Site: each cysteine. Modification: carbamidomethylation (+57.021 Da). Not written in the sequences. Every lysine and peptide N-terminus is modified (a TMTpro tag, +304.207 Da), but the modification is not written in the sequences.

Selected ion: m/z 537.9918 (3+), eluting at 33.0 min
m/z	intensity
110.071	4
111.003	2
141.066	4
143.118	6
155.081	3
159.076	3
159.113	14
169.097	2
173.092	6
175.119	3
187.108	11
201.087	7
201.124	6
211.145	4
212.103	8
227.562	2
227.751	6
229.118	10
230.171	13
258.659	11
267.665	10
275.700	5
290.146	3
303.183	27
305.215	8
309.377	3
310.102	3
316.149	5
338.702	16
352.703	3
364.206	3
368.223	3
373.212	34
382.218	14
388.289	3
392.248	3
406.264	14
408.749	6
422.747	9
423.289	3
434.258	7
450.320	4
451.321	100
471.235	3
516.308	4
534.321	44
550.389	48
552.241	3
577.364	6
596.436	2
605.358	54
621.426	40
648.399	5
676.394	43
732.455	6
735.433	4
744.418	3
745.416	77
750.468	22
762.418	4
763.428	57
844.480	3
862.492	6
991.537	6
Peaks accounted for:
451.321: y1
550.389: y2
275.700: y2++
621.426: y3
750.468: y4
406.264: b1
534.321: b2
605.358: b3
676.394: b4
763.428: b5
862.492: b6
991.537: b7
732.455: y4-H2O
516.308: b2-H2O
745.416: b5-H2O
844.480: b6-H2O
577.364: a3
648.399: a4
735.433: a5
141.066: internal-AS-H2O
159.076: internal-AS
159.113: internal-SV-CO
169.097: internal-SV-H2O
173.092: internal-EA-CO
187.108: internal-SV
201.087: internal-EA
201.124: internal-VE-CO
229.118: internal-VE
316.149: internal-SVE
305.215: whole tag
Ranked matches: {"TQAASVEAVK": "very high"}
Chemical formula: C58[13C]14H124N14[15N]4O22
Calculated mass: 1610.9489 Da
Precursor mass error: +2.9 ppm
Matched intensity: 73%
Cleavages seen: 9 of 9
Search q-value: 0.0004
Order not fixed by the main ion series: none

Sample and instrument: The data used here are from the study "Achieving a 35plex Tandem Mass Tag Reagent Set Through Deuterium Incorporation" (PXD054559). The origin of the sample is Homo sapiens. The study extends TMTpro isobaric tagging to a 35-plex set by adding deuterium-containing reporter variants, normalising non-deuterated and deuterated channels as separate sub-plexes joined by a bridge channel. The approach was applied to compare protein expression between human cell lines and to a cysteine chemoproteomics experiment for compounds binding Pin1 cysteine-113. The sample: material: cells. Digest: trypsin. Note that fragmentation was by HCD.